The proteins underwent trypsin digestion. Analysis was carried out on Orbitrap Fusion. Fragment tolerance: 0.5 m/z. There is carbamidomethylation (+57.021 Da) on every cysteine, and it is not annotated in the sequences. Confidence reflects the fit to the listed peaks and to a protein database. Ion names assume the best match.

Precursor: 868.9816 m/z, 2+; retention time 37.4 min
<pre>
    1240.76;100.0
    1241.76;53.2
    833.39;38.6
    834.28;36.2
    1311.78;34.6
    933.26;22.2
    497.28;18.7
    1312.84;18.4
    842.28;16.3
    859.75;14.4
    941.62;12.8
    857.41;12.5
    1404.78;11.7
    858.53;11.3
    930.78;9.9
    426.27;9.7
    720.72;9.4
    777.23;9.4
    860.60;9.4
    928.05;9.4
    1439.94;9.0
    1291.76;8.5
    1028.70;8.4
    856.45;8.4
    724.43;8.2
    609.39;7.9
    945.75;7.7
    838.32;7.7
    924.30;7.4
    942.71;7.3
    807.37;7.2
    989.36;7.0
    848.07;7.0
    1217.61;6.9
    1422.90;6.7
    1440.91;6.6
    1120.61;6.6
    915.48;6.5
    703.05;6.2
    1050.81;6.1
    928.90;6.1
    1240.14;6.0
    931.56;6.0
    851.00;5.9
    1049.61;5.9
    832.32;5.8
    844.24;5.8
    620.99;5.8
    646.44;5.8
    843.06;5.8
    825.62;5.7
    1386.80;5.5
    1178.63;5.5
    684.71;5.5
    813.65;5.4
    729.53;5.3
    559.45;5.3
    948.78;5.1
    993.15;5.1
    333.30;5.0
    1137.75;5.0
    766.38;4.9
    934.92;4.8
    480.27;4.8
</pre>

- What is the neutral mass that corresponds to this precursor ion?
  Using (m/z − 1.00728) × 2, the mass is 1735.949 Da.

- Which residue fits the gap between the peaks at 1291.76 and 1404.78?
  A difference of 113.02 is observed; it matches leucine or isoleucine (L/I), residue mass 113.08.

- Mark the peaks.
  333.30 is y2 +WK | 559.45 is y4 +LL | 858.53 is y7 +AVE | 1028.70 is y9 +GL | 1240.76 is y11 +PD | 620.99 is y11^2 | 1311.78 is y12 +A | 1439.94 is y13 +Q | 720.72 is y13^2 | 777.23 is y14^2 +I | 825.62 is y15^2 +P | 426.27 is b4 | 497.28 is b5 +A | 766.38 is b8 +PDG | 1049.61 is b11 +LAV | 1178.63 is b12 +E | 1291.76 is b13 +L | 1404.78 is b14 +L | 1422.90 is y13-NH3 | 480.27 is b5-NH3 | 1386.80 is b14-H2O | 1241.76 is y11 iso1 | 1312.84 is y12 iso1 | 1440.91 is y13 iso1

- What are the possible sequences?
  SPIQAPDGLAVELLWK
Conf.: confident, 99%
Close rivals: n/a